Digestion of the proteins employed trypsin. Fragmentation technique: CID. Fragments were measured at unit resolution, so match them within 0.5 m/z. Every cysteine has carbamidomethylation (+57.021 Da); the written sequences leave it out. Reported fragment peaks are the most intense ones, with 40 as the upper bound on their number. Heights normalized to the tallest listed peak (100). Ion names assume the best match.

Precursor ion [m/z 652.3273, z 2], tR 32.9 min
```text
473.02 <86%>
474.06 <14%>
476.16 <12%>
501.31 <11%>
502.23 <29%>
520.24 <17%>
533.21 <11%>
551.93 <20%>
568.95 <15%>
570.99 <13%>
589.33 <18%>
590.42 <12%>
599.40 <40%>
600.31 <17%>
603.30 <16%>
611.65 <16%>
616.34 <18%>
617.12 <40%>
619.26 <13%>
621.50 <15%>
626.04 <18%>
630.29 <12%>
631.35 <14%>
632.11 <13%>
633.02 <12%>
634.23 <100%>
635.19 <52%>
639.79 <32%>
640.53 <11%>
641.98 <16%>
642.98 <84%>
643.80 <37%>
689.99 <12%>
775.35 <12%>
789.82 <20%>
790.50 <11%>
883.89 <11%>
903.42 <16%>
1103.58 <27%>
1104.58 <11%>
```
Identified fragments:
ion	m/z
precursor-H2O^2+	642.98
y10	1103.58
y5	589.33
y8	903.42
y4	476.16
y7	775.35
a5	501.31
y10 isotope	1104.58
Sequence: TVAEQDALETAR - almost certain
Formula: C53H90N16O22
Explained intensity: 20%